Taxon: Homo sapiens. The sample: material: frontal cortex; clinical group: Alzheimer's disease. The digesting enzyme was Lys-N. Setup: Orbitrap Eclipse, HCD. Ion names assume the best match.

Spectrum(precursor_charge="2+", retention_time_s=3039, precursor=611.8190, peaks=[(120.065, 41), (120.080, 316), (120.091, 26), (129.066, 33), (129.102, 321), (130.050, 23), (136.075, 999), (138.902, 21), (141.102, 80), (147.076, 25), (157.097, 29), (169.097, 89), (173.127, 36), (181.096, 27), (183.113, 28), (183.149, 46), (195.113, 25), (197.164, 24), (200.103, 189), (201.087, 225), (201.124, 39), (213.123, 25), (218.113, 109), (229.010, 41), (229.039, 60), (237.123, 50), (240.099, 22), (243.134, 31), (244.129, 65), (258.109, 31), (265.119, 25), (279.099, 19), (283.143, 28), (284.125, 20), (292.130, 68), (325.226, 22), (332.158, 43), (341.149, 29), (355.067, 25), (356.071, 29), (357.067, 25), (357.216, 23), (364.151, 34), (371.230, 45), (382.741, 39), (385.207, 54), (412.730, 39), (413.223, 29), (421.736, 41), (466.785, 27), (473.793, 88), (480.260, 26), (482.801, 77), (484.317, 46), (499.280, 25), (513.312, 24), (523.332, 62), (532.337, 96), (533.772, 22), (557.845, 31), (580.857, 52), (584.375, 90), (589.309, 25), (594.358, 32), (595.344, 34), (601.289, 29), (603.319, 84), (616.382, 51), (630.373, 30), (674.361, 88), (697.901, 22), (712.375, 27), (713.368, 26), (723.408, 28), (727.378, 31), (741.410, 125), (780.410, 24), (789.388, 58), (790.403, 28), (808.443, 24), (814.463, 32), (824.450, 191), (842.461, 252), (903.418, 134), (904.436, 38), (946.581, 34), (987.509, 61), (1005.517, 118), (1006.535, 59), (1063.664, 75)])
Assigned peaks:
136.075 imm. Y
200.103 y2-H2O
201.087 y2-NH3
218.113 y2
364.151 y3-NH3
371.230 b3
412.730 b7-H2O²⁺
413.223 b7-NH3²⁺
421.736 b7²⁺
484.317 b4
595.344 b5-H2O
723.408 b6-H2O
741.410 b6
814.463 a7
824.450 b7-H2O
842.461 b7
987.509 b8-H2O
1005.517 b8
First choice: KLELEQTYQA
Probability correct: 0.99
PTMs: none
Calculated monoisotopic mass: 1221.6241 Da
Precursor mass error: -0.5 ppm
Intensity explained: 42%
Bonds covered: 5 of 9
Protein match: Lamin-B2 (LMNB2, Q03252)
Protein's organism: Homo sapiens
Measured neutral mass: 1221.623 Da
Probable co-eluting peptide: KKVTHAVVTVPAYFNDAQRQAT [z=4] - y1 120.065, y5 603.319, y6 674.361, y7 789.388, b10 1063.664